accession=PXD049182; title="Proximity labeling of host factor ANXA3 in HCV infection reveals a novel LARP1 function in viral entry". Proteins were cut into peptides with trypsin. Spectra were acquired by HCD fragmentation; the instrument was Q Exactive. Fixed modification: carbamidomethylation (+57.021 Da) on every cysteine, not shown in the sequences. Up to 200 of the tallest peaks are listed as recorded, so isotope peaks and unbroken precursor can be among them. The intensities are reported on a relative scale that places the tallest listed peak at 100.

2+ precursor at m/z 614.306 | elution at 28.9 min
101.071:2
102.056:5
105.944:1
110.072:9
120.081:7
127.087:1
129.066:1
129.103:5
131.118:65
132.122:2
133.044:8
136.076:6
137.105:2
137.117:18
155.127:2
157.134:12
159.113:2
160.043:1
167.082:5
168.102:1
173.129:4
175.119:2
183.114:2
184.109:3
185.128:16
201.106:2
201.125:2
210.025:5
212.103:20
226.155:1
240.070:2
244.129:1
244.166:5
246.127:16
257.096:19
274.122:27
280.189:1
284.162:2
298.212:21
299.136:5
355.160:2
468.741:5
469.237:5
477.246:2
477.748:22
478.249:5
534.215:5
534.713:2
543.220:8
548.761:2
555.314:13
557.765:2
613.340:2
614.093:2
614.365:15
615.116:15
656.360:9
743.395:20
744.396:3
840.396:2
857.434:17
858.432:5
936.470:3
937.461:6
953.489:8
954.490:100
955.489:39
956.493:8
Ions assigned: internal GA-CO = 101.07 | E immonium = 102.06 | internal GA = 129.07 | C(cam) immonium = 133.04 | y1-NH3 = 168.10 | internal PN-CO = 184.11 | y1 = 185.13 | internal PN = 212.10 | a2 = 246.13 | b2 = 274.12 | y2 = 298.21 | internal PNS = 299.14 | y9-H2O++ = 468.74 | y9-NH3++ = 469.24 | y9++ = 477.75 | y9++ isotope = 478.25 | y10-H2O++ = 548.76 | y5 = 555.31 | y10++ = 557.77 | y6 = 656.36 | y7 = 743.40 | y7 isotope = 744.40 | y8 = 857.43 | y8 isotope = 858.43 | y9-NH3 = 937.46 | y9 = 954.49 | y9 isotope = 955.49 | y9 2nd isotope = 956.49
Best candidate: LCPNSTGAEIR[+10.0083]
Reliability: 0.99
Modifications: a heavy SILAC label on R11 | Elemental formula: C43[13C]6H84N12[15N]4O18S | Calculated monoisotopic mass: 1226.5953 Da | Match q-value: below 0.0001 | Source protein: 26S proteasome regulatory subunit 7 (PSMC2, P35998) | Protein positions: 376-386